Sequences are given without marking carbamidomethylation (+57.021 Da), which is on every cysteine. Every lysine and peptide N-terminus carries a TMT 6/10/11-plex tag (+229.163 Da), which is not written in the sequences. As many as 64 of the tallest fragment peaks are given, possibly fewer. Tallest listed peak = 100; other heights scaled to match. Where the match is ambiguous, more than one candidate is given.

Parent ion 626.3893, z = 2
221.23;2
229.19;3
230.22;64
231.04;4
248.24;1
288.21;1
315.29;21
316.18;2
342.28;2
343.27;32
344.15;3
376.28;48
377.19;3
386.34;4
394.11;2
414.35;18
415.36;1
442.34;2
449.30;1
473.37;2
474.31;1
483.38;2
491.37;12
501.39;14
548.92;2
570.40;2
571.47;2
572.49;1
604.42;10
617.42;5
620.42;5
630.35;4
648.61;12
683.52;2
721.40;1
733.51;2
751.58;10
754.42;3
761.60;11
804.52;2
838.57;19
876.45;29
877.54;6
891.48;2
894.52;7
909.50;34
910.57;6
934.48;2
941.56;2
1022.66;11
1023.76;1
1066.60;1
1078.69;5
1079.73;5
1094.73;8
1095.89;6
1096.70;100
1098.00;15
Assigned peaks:
y1 +K	376.28
y2 +D	491.37
y3 +L	604.42
y4 +F	751.58
y5 +S	838.57
y6 +A	909.50
b1 +I	343.27
b2 +A	414.35
b3 +S	501.39
b4 +F	648.61
b5 +L	761.60
b6 +D	876.45
b4-H2O	630.35
a1	315.29
a2	386.34
a4	620.42
precursor-H2O^2+	617.42
y1 iso1	377.19
b2 iso1	415.36
b6 iso1	877.54
y6 iso1	910.57
Candidates:
1) IASFLDK [very strong, 99%]
Molecular formula: C53[13C]8H100N10[15N]2O15; Theoretical neutral mass: 1250.7640 Da; Bond coverage: 6 of 6; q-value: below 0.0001; Protein: Sulfotransferase 1B1 (Sult1b1, Q9QWG7); Observed mass: 1250.764 Da; Residues whose order the peaks leave open: none

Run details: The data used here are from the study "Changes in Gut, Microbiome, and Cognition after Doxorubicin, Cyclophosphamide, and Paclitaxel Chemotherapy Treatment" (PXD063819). organism=Mus musculus. Digest: trypsin. Spectra were acquired on Orbitrap Eclipse. Low-resolution MS/MS; allow 0.5 m/z on fragment masses.